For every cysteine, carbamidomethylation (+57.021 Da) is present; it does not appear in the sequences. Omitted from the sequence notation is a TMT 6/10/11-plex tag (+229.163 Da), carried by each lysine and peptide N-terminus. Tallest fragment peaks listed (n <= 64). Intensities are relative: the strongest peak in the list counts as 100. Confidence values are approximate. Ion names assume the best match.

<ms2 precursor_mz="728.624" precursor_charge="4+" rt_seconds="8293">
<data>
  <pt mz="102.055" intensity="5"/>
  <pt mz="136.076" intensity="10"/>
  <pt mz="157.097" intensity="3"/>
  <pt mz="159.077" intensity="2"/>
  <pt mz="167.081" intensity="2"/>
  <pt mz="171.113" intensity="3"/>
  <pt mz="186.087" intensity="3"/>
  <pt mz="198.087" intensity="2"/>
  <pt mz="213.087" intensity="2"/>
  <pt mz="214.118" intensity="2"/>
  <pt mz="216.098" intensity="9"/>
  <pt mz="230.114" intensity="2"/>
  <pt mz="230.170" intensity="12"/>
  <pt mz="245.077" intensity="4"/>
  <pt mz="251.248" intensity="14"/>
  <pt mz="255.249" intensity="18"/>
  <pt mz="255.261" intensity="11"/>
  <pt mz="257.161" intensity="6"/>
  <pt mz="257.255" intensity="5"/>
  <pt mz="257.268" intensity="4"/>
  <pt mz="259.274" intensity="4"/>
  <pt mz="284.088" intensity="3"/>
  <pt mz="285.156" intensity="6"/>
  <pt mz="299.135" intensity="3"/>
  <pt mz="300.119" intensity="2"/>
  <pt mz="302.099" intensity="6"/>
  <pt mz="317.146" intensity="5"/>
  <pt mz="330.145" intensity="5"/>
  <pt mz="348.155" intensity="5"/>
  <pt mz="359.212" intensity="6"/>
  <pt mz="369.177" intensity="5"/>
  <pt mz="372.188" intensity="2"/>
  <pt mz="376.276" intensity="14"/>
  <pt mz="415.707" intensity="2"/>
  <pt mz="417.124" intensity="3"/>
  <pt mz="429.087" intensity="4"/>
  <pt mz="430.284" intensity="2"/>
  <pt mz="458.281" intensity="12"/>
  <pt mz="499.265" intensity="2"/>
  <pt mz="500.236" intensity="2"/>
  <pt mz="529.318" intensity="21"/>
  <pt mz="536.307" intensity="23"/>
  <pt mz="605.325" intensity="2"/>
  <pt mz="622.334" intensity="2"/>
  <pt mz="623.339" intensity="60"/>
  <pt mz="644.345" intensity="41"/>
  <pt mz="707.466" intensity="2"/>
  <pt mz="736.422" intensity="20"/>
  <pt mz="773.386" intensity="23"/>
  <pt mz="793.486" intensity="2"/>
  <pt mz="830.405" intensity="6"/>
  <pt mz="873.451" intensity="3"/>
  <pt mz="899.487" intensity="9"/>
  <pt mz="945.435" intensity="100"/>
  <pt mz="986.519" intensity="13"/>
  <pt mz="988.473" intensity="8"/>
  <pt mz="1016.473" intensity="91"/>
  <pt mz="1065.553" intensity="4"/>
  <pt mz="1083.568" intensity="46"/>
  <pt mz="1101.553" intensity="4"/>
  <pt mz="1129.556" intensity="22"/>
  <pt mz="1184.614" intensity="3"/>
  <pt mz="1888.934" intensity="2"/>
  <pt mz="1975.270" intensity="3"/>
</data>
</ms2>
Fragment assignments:
376.276  y1 +K
536.307  y2 +C
623.339  y3 +S
736.422  y4 +L
899.487  y5 +Y
986.519  y6 +S
1083.568  y7 +P
1184.614  y8 +T
359.212  b1 +E
458.281  b2 +V
529.318  b3 +A
644.345  b4 +D
773.386  b5 +E
830.405  b6 +G
945.435  b7 +D
1016.473  b8 +A
1129.556  b9 +L
605.325  y3-H2O
1065.553  y7-H2O
430.284  a2
988.473  a8
157.097  int(GV)
171.113  int(VA)
186.087  int(AGG)
198.087  int(SQ-H2O)
214.118  int(GGV)
216.098  int(SQ)
230.114  int(QT)
245.077  int(DE)
284.088  int(DEG-H2O)
285.156  int(VAGG)
299.135  int(SQT-H2O)
302.099  int(DEG)
317.146  int(SQT)
330.145  int(PSY-H2O)
348.155  int(PSY)
372.188  int(GVSQ)
417.124  int(DEGD)
102.055  E immonium
136.076  Y immonium
230.170  tag ion
Candidate: EVADEGDALVAGGVSQTPSYLSCK
Estimated confidence: confident
Modifications: only the fixed ones
Formula: C119[13C]8H205N29[15N]2O44S
Calculated mass: 2910.4686 Da
Share of listed intensity explained: 85%
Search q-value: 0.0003
Observed mass: 2910.467 Da
Order taken from the database: V10-Q16

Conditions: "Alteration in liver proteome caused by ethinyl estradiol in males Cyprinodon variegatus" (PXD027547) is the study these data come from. Material from Cyprinodon variegatus was analysed. Sample conditions: run type: fraction series; material: liver; sex: male; TMT mix: 5 ethinyl estradiol 100 ng/L pools and 5 solvent control (DMSO) pools; time: 7 days exposure. Digestion: trypsin. Mass spectrometer: LTQ Orbitrap Elite.